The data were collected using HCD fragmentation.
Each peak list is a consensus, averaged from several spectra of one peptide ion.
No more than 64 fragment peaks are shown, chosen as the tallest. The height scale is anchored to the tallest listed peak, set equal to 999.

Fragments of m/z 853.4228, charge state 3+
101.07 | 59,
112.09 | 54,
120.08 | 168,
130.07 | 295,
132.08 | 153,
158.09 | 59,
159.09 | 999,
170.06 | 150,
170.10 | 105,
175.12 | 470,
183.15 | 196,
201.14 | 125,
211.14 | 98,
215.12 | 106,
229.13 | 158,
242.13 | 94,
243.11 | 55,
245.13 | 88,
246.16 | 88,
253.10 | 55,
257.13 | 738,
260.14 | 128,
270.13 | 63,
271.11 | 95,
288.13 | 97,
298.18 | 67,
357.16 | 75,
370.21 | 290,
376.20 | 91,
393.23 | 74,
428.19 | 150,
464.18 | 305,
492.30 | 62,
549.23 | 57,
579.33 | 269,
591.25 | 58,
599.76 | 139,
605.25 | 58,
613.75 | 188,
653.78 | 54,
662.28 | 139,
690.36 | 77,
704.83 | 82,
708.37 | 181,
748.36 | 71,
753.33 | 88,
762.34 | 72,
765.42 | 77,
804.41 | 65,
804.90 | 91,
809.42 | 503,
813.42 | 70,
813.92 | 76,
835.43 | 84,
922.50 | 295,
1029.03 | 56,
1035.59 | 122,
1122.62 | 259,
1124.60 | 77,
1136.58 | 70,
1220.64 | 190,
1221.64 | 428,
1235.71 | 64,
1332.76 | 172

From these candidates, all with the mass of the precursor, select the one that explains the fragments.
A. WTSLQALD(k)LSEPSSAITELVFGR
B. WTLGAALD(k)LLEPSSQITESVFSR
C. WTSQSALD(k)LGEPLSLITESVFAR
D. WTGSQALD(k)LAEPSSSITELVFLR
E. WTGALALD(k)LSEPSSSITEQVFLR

Pick C, WTSQSALD(k)LGEPLSLITESVFAR.

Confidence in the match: 0.99
Explained peaks: Imm-Q at 101.07, Imm-R-NH3 at 112.09, Imm-F at 120.08, y1-NH3 at 158.09, Imm-W at 159.09, y1 at 175.12, int(PL-CO) at 183.15, int(PL) at 211.14, y2-NH3 at 229.13, y2 at 246.16, a2 at 260.14, b2-H2O at 270.13, b2 at 288.13, int(PLS) at 298.18, b3-H2O at 357.16, y3-NH3 at 376.20, y3 at 393.23, y4 at 492.30, y5 at 579.33, y6-H2O at 690.36, y6 at 708.37, y7 at 809.42, y8 at 922.50, y9 at 1035.59, y10 at 1122.62, y11 at 1235.71, y12 at 1332.76